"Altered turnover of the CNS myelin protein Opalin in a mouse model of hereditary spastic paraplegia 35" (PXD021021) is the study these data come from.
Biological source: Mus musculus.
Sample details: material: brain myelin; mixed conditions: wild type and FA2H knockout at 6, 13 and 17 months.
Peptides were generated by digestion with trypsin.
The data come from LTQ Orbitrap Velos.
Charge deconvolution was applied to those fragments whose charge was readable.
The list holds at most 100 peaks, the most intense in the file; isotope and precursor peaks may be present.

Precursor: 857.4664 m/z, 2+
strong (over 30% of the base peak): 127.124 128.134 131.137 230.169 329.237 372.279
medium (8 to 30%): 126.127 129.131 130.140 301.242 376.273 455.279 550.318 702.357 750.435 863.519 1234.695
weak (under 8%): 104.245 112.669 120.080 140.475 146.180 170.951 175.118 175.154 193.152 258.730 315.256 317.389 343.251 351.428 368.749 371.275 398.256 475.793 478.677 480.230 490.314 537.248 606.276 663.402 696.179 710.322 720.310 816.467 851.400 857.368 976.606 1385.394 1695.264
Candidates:
  (+229.16)-VC(+47.98)GSNLLSIC(+71.04)K(+229.16) 90%
Modified residues: a TMT 6/10/11-plex tag on the N-terminus, trioxidation on C2, propionamide on C10 and a TMT 6/10/11-plex tag on K11
Monoisotopic mass: 1712.9207 Da
Error: -1.4 ppm
Cleavages seen: 9 of 10
Organism: Mus musculus
Neutral mass: 1712.918 Da
Peak annotations:
376.273: y1
550.318: y2
663.402: y3
750.435: y4
863.519: y5
976.606: y6
1234.695: y9
329.237: b1
480.230: b2
537.248: b3
851.400: b6
606.276: b4-H2O
720.310: b5-H2O
301.242: a1
230.169: tag ion
126.127: tag reporter
127.124: tag reporter
128.134: tag reporter
129.131: tag reporter
130.140: tag reporter
131.137: tag reporter